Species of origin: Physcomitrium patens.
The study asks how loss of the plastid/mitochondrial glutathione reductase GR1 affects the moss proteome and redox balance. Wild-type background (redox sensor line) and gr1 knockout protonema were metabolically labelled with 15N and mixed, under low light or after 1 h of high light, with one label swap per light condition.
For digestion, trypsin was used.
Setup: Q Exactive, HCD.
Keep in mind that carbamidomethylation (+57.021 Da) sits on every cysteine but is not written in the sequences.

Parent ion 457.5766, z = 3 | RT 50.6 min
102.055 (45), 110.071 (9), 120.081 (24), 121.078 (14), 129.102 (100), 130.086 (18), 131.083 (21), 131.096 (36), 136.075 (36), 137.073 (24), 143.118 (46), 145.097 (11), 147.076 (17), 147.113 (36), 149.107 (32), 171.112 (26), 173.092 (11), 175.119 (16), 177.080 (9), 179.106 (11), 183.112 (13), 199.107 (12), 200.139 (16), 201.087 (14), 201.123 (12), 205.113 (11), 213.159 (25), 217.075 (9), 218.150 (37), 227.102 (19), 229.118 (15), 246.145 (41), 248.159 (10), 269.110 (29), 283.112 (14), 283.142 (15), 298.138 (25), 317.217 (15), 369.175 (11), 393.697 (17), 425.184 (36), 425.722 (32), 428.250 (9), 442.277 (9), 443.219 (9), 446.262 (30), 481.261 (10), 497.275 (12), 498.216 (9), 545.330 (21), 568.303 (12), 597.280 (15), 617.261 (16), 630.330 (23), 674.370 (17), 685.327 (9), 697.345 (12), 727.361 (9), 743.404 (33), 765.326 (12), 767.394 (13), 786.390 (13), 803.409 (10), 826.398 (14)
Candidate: AKPEAAEEVEVAK
Probability: 0.99
PTMs: none; Calculated monoisotopic mass: 1369.7089 Da; Error: -0.7 ppm; Intensity explained: 39%; Backbone bonds with an ion: 9 of 12; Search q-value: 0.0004; Residues whose order the peaks leave open: A1-K2, P3-A5
Annotation: y1-H2O+ = 129.102 | E immonium = 102.055 | y2+ = 218.150 | y1+ = 147.113 | y4+ = 446.262 | internal PEA = 298.138 | y5+ = 545.330 | y1-NH3+ = 130.086 | y7-NH3++ = 393.697 | y6+ = 674.370 | b2+ = 200.139 | y3+ = 317.217 | b8+ = 826.398 | y7-NH3+ = 786.390 | b2-NH3+ = 183.112 | b7+ = 697.345 | b6+ = 568.303 | b5+ = 497.275 | y2-NH3+ = 201.123 | internal PEAA = 369.175 | y7+ = 803.409 | y4-H2O+ = 428.250 | internal PEAAE = 498.216